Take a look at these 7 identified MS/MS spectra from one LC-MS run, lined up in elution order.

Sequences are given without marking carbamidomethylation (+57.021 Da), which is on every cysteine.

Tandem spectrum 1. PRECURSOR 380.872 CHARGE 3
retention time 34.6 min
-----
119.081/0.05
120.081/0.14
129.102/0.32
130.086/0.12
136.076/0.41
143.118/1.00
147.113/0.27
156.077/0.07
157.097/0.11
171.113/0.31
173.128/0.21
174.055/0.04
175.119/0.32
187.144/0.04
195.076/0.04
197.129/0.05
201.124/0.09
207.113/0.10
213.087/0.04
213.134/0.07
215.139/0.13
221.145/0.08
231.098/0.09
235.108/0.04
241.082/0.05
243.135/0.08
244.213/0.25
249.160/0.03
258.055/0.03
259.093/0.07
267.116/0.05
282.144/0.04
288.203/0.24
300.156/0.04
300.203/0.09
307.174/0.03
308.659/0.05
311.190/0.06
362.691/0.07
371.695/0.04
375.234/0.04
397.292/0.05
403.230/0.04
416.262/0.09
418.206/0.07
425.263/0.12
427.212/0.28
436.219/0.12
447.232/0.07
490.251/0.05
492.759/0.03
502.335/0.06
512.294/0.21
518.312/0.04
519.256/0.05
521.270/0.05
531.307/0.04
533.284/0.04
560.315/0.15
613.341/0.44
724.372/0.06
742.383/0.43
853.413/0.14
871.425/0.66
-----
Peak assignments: y(1)+ +R (175.119), y(2)+ +I (288.203), y(3)+ +H (425.263), y(3)++ (213.134), y(4)+ +S (512.294), y(5)+ +T (613.341), y(5)++ (307.174), y(6)+ +E (742.383), y(6)++ (371.695), y(7)+ +E (871.425), y(7)++ (436.219), y(8)++ +I (492.759), y(9)++ +G (521.270), b(2)+ +VG (157.097), y(6)-H2O+ (724.372), y(6)-H2O++ (362.691), a(2)+ (129.102), internal-GI-CO (143.118), internal-GI (171.113), internal-ET-H2O (213.087), internal-IE-CO (215.139), internal-ET (231.098), internal-EE-H2O (241.082), internal-IE (243.135), internal-EE (259.093), internal-GIE-H2O (282.144), internal-GIE (300.156)
Sequences that fit:
#1 VGIEETSHIR [secure]
Mods: none
Theoretical neutral mass: 1139.5935 Da
Bond coverage: 9 of 9
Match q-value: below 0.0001
Protein match: Uncharacterized protein (EHI_194550, C4LZW6)

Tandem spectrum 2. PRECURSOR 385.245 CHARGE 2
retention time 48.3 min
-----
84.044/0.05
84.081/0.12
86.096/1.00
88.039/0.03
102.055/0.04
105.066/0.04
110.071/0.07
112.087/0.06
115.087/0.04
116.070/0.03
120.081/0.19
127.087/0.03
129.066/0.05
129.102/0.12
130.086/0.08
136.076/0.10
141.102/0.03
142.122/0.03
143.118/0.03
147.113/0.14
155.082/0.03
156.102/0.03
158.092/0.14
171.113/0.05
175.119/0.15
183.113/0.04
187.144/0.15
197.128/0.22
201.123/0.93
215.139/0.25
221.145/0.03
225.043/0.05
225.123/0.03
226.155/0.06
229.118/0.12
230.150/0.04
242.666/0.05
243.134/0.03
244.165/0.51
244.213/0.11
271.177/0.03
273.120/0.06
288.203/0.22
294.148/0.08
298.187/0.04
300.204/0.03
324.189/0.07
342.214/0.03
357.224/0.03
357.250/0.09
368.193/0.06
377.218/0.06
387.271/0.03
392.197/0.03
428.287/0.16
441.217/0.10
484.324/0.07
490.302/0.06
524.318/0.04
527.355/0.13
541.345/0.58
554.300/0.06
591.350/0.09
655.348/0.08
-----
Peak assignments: y(1)+ +K (147.113), y(2)+ +P (244.165), y(3)+ +L (357.250), y(4)+ +A (428.287), y(5)+ +V (527.355), b(2)+ +EI (243.134), y(1)-H2O+ (129.102), y(1)-NH3+ (130.086), y(2)-H2O+ (226.155), b(2)-H2O+ (225.123), b(3)-H2O+ (324.189), a(1)+ (102.055), a(2)+ (215.139), imm. E-H2O (84.044), imm. K-NH3 (84.081), imm. L/I (86.096)
Sequences that fit:
#1 EIVALPK [secure]
Mods: none
Theoretical neutral mass: 768.4745 Da
Bond coverage: 5 of 6
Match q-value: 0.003
Protein match: Rab family GTPase (EHI_059670, B1N3J0)

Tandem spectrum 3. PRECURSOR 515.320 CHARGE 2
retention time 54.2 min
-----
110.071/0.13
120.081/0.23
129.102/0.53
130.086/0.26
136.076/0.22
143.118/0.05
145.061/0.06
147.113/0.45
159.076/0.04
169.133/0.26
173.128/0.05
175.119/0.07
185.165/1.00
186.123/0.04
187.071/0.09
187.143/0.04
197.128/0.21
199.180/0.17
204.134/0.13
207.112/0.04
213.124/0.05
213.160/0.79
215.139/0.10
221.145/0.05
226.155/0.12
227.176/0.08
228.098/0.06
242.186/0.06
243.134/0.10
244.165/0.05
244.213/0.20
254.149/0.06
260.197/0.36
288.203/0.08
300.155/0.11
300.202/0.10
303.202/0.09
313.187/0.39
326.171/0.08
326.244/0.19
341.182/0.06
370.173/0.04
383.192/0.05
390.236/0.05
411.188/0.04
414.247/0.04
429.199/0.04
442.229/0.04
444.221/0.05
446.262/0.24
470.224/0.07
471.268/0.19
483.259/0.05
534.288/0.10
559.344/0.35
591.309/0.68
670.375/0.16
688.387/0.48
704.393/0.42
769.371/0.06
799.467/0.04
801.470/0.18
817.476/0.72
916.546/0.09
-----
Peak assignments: y(1)+ +K (147.113), y(2)+ +G (204.134), y(3)+ +V (303.202), y(4)+ +S (390.236), y(6)+ +SG (534.288), y(7)+ +G (591.309), y(8)+ +L (704.393), y(9)+ +L (817.476), y(10)+ +V (916.546), b(2)+ +IV (213.160), b(3)+ +L (326.244), y(1)-H2O+ (129.102), y(1)-NH3+ (130.086), y(2)-H2O+ (186.123), y(9)-H2O+ (799.467), a(2)+ (185.165), internal-GS (145.061), internal-LL-CO (199.180), internal-LL (227.176)
Sequences that fit:
#1 IVLLGSGSVGK [secure]
Mods: none
Theoretical neutral mass: 1028.6230 Da
Bond coverage: 9 of 10
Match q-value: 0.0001
Protein match: Ras family GTPase (EHI_004860, C4M081)

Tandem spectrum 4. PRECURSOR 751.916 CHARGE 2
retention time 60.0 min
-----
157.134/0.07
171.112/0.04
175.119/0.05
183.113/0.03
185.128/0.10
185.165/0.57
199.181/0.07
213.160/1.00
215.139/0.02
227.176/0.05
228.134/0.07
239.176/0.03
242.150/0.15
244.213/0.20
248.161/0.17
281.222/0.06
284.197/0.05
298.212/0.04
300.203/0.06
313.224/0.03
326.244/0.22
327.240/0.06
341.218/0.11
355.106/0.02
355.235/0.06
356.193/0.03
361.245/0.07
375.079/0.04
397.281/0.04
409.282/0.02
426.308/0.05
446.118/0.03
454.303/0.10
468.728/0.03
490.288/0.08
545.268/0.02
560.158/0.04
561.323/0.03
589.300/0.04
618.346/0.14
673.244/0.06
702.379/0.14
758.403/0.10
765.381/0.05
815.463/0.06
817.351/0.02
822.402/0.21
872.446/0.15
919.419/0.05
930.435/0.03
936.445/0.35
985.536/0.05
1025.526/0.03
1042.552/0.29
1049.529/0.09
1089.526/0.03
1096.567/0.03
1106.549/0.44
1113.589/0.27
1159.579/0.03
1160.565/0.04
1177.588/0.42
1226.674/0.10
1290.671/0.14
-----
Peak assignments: y(2)+ +TK (248.161), y(3)+ +I (361.245), y(4)+ +E (490.288), y(5)+ +A (561.323), y(6)+ +G (618.346), y(7)+ +M[Oxidation] (765.381), y(8)+ +G (822.402), y(9)+ +N (936.445), y(9)++ (468.728), y(10)+ +L (1049.529), y(11)+ +G (1106.549), y(12)+ +A (1177.588), y(12)++ (589.300), y(13)+ +I (1290.671), y(14)++ +L (702.379), b(2)+ +VL (213.160), b(3)+ +I (326.244), b(4)+ +A (397.281), b(5)+ +G (454.303), y(8)-CH4SO+ (758.403), y(9)-CH4SO+ (872.446), y(9)-NH3+ (919.419), y(10)-CH4SO+ (985.536), y(11)-CH4SO+ (1042.552), y(11)-NH3+ (1089.526), y(11)-NH3++ (545.268), y(12)-CH4SO+ (1113.589), y(12)-H2O+ (1159.579), y(12)-NH3+ (1160.565), y(13)-CH4SO+ (1226.674), a(2)+ (185.165), a(5)+ (426.308), internal-IA-CO (157.134), internal-GL (171.112), internal-IA (185.128), internal-LI-CO (199.181), internal-IT (215.139), internal-LI (227.176), internal-LN (228.134), internal-IAG (242.150), internal-LIA (298.212), internal-LIAG (355.235), internal-AGLN (356.193)
Sequences that fit:
#1 VLIAGLNGM[Oxidation]GAEITK [secure]
Mods: oxidation on M9
Theoretical neutral mass: 1501.8174 Da
Bond coverage: 13 of 14
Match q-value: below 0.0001

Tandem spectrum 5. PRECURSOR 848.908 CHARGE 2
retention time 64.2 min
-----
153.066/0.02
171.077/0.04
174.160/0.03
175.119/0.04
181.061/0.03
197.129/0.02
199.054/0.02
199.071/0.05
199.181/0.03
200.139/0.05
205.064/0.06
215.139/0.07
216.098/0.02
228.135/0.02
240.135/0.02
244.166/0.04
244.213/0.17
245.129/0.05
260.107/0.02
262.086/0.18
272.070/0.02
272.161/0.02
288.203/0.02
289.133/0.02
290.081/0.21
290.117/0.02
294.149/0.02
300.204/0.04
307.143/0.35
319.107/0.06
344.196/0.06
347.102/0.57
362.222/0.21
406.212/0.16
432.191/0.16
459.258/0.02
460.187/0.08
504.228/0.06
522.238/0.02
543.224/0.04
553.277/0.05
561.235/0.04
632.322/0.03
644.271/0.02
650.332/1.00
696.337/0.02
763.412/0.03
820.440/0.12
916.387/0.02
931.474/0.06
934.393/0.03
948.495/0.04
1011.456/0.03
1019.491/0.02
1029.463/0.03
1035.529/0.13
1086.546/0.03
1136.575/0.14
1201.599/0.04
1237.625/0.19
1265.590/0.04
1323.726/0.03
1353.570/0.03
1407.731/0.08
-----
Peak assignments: y(2)+ +CK (307.143), y(3)+ +V (406.212), y(4)+ +F (553.277), y(5)+ +P (650.332), y(6)+ +I (763.412), y(7)+ +G (820.440), y(8)+ +Q (948.495), y(9)+ +S (1035.529), y(10)+ +T (1136.575), y(11)+ +T (1237.625), y(13)+ +GL (1407.731), b(2)+ +CE (290.081), b(3)+ +G (347.102), b(4)+ +L (460.187), b(5)+ +T (561.235), b(9)+ (934.393), y(2)-H2O+ (289.133), y(2)-NH3+ (290.117), y(8)-NH3+ (931.474), b(2)-H2O+ (272.070), b(5)-H2O+ (543.224), b(6)-H2O+ (644.271), b(9)-H2O+ (916.387), b(10)-H2O+ (1029.463), a(2)+ (262.086), a(3)+ (319.107), a(4)+ (432.191), internal-LT-H2O (197.129), internal-LT (215.139), internal-SQ (216.098), internal-PF (245.129), internal-VC (260.107), internal-GLT (272.161), internal-PFV (344.196), internal-PFVC (504.228)
Sequences that fit:
#1 CEGLTTSQGIPFVCK [secure]
Mods: only the fixed ones
Theoretical neutral mass: 1695.7960 Da
Bond coverage: 12 of 14
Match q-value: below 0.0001
Protein match: Gal/GalNAc lectin heavy subunit, putative (EHI_046650, C4M7A1)

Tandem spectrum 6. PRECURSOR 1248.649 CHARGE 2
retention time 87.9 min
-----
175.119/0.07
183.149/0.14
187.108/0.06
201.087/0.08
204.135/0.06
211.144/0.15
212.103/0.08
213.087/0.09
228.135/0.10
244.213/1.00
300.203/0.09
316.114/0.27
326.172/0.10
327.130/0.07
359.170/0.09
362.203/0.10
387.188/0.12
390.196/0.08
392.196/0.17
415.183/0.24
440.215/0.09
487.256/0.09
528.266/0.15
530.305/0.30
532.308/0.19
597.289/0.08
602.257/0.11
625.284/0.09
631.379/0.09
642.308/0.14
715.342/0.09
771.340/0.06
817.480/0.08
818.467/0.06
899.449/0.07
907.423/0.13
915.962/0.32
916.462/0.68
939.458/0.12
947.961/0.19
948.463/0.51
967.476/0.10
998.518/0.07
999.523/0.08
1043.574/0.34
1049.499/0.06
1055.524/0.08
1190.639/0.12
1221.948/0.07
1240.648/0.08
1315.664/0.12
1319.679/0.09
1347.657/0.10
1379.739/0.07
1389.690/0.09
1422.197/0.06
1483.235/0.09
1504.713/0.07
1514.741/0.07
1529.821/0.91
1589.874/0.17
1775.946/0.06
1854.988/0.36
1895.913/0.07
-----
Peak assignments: y(2)+ +GK (204.135), y(4)+ +AS (362.203), y(6)+ +GL (532.308), y(7)+ +V (631.379), y(9)+ +SV (817.480), y(11)+ +PE (1043.574), y(12)+ +F (1190.639), y(13)+ +E (1319.679), y(15)+ +PI (1529.821), y(18)+ +PDI (1854.988), b(2)+ +AE (201.087), b(3)+ +D (316.114), b(4)+ +V (415.183), b(5)+ +L (528.266), b(6)+ +N (642.308), b(9)+ +PDI (967.476), y(2)-NH3+ (187.108), b(6)-NH3+ (625.284), a(4)+ (387.188), internal-PDI (326.172), internal-NPD (327.130), internal-LNPD (440.215), internal-PIEF (487.256)
Sequences that fit:
#1 AEDVLNPDIPIEFPESVVGLASGK [secure]
Mods: none
Theoretical neutral mass: 2495.2795 Da
Bond coverage: 14 of 23
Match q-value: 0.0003
Protein match: acetyl-CoA carboxytransferase (EHI_082530, C4M6A4)

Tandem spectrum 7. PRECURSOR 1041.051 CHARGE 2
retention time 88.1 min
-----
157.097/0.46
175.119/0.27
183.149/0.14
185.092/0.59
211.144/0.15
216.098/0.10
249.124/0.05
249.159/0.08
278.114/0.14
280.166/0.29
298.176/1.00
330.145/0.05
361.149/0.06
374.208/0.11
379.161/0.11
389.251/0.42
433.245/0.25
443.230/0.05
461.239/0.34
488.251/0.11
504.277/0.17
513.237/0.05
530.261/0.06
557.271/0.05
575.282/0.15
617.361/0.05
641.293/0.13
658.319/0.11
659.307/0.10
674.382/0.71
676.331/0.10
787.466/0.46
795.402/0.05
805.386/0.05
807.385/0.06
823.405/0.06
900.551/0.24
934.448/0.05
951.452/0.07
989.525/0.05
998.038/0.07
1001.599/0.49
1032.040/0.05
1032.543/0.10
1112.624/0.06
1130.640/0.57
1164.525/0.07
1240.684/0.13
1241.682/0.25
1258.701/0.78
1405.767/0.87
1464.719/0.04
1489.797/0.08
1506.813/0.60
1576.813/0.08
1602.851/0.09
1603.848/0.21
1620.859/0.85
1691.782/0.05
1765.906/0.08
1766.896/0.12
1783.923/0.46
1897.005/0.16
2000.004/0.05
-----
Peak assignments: y(1)+ +R (175.119), y(3)+ +TI (389.251), y(4)+ +D (504.277), y(5)+ +L (617.361), y(6)+ +G (674.382), y(7)+ +L (787.466), y(8)+ +L (900.551), y(9)+ +T (1001.599), y(10)+ +E (1130.640), y(11)+ +Q (1258.701), y(12)+ +F (1405.767), y(13)+ +T (1506.813), y(14)+ +N (1620.859), y(15)+ +Y (1783.923), y(16)+ +L (1897.005), b(2)+ +SP (185.092), b(3)+ +L (298.176), b(4)+ +Y (461.239), b(5)+ +N (575.282), b(6)+ +T (676.331), b(7)+ +F (823.405), b(8)+ +Q (951.452), y(10)-H2O+ (1112.624), y(11)-H2O+ (1240.684), y(11)-NH3+ (1241.682), y(13)-NH3+ (1489.797), y(14)-H2O+ (1602.851), y(15)-H2O+ (1765.906), y(15)-NH3+ (1766.896), b(3)-H2O+ (280.166), b(4)-H2O+ (443.230), b(5)-H2O+ (557.271), b(6)-H2O+ (658.319), b(6)-NH3+ (659.307), b(7)-H2O+ (805.386), b(10)-NH3+ (1164.525), a(2)+ (157.097), a(4)+ (433.245), a(7)+ (795.402), parent-H2O++ (1032.040), parent-NH3++ (1032.543), internal-PL-CO (183.149), internal-PL (211.144), internal-NT (216.098), internal-TF (249.124), internal-YN (278.114), internal-YNT-H2O (361.149), internal-PLY (374.208), internal-YNT (379.161), internal-PLYN (488.251)
Sequences that fit:
#1 SPLYNTFQETLLGLDTIR [secure]
Mods: none
Theoretical neutral mass: 2080.0841 Da
Bond coverage: 15 of 17
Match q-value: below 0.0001
Protein match: Multidrug resistance protein, putative (EHI_100320, C4M0V2)

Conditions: Biological source: Entamoeba histolytica HM-1:IMSS. Recorded for this sample: strain: HM-1:IMSS; material: trophozoites; genotype: HA-EhRacM overexpression; treatment: DSP crosslinking; medium: BIS medium; extract: anti-HA co-immunoprecipitation eluate. Protein digestion was performed with trypsin. Measurements were performed with Orbitrap Fusion Lumos as the instrument.